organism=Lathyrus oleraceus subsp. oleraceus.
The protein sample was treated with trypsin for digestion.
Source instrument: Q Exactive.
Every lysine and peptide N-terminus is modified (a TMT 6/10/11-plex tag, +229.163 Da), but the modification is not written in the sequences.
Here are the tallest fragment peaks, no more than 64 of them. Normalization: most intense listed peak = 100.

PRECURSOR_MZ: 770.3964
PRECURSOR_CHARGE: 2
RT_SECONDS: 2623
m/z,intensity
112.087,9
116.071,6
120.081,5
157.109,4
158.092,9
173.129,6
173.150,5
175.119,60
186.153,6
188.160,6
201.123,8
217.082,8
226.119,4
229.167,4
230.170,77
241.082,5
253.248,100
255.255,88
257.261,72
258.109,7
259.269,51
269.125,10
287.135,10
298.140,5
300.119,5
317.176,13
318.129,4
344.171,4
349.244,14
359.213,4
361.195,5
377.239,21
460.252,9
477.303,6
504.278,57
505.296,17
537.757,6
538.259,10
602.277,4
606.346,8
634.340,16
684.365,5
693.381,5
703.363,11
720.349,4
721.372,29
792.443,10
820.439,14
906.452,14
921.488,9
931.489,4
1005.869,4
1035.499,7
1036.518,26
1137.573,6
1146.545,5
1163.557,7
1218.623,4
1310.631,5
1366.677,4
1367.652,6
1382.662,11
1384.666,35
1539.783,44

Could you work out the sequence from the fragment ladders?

For precursor m/z 770.3964 and charge 2+: neutral mass 1538.778 Da.

The y-ion series, read from the C-terminus, with a start of 19.018 (water plus a proton):
y1 175.119: +156.101 = R
y 504.278: +329.159 = a gap, left open
y 720.349: +216.071 = a gap that may be D + T, or E + S (this step gives no order)
y 906.452: +186.103 = a gap that may be S + V (this step gives no order)
y 1035.499: +129.047 = E
y 1163.557: +128.058 = Q
The last y ion falls 376.23 short of MH+, which corresponds to F with the terminal +229.16

Start at 1.007 (a proton) and follow the b series from the N-terminus:
b1 377.239: +376.232 = F with the terminal +229.16
b2 505.296: +128.057 = Q
b3 634.340: +129.044 = E
b4 721.372: +87.032 = S
b5 820.439: +99.067 = V
b6 921.488: +101.049 = T
b7 1036.518: +115.030 = D

From these steps alone: FQESVTD{329.159}R.

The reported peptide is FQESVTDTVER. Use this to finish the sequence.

329.159 = TVE (calculated 329.159)
Calculated mass 1538.778 Da; observed 1538.778 Da.

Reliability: 0.99
Matched peaks: 112.09 [imm R-NH3]; 120.08 [imm F]; 157.11 [y1-H2O]; 158.09 [y1-NH3]; 175.12 [y1]; 230.17 [intact tag]; 287.14 [y2-NH3]; 300.12 [internal TDT-H2O]; 318.13 [internal TDT]; 349.24 [a1]; 377.24 [b1]; 477.30 [a2]; 504.28 [y4]; 505.30 [b2]; 602.28 [y5-NH3]; 606.35 [a3]; 634.34 [b3]; 693.38 [a4]; 703.36 [b4-H2O]; 720.35 [y6]; 721.37 [b4]; 792.44 [a5]; 820.44 [b5]; 906.45 [y8]; 921.49 [b6]; 1035.50 [y9]; 1036.52 [b7]; 1163.56 [y10]; 1218.62 [b9-H2O]; 1539.78 [prec]